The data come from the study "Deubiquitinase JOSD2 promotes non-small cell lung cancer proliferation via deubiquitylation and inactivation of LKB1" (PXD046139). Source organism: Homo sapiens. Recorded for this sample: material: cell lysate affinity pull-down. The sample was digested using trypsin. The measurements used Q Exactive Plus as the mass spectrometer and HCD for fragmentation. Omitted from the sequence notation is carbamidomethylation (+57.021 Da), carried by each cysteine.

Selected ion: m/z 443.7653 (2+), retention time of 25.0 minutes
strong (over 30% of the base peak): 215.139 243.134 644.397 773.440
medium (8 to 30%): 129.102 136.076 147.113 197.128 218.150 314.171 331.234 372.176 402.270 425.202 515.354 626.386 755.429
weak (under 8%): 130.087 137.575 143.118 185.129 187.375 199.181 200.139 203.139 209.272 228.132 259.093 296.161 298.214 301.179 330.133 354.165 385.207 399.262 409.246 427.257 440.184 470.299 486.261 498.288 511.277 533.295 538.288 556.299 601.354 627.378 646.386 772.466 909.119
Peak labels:
129.10: y1-18
130.09: y1-17
147.11: y1
185.13: internal LA
200.14: y2-18
215.14: a2
218.15: y2
243.13: b2
259.09: internal EE
296.16: internal ELA-18
298.21: internal LAL
314.17: internal ELA
331.23: y3
354.17: b3-18
372.18: b3
402.27: y4
427.26: internal ELAL
515.35: y5
538.29: b5-18
556.30: b5
626.39: y6-18
644.40: y6
755.43: y7-18
773.44: y7
Hits: {"IEELALAK": 0.98}
Formula: C40H71N9O13
Calculated monoisotopic mass: 885.5171 Da
Precursor error: -1.2 ppm
Backbone bonds with an ion: 7 of 7
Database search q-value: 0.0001
Order not shown by the fragments: none